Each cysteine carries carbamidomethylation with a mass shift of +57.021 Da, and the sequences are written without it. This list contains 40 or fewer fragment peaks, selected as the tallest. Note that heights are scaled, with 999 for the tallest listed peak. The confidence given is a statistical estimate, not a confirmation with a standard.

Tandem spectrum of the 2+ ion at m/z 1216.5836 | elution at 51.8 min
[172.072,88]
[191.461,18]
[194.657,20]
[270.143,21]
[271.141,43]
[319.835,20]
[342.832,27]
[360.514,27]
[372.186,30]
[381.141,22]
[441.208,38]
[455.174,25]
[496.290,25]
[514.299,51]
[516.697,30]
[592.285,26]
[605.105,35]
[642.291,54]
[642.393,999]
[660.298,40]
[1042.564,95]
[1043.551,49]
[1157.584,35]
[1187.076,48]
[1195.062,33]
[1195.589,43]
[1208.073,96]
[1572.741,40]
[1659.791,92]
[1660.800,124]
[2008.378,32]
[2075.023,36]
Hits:
#1 [Carbamyl]-QVTSNSLSGTQEDGLDDPRLEK | probable
Modified residues: carbamylation on the N-terminus
Chemical formula: C98H162N30O42
Calculated monoisotopic mass: 2431.1463 Da
Matched intensity: 76%
Bonds covered: 9 of 21
Source protein: Alpha-2-macroglobulin receptor-associated protein (LRPAP1, P30533)
Species: Homo sapiens
Observed mass: 2431.153 Da
Residues the ladder does not order: S4-S6, G9-E12, G14-D17, P18-K22
Fragment annotation: 642.39 = y5+; 1660.80 = y15+ 13C; 1208.07 = parent-NH3++; 1042.56 = y9+; 1659.79 = y15+; 172.07 = b1+; 642.29 = b6-H2O+; 271.14 = b2+; 660.30 = b6+; 1572.74 = y14+; 441.21 = b4-H2O+; 1157.58 = y10+; 372.19 = b3+; 496.29 = int(PRLE)

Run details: The specimen is from Homo sapiens. Experimental condition: strain: U2OS; extract: His10-SUMO-2 conjugate purification (denaturing). Digestion: trypsin. Peptides were fragmented with HCD.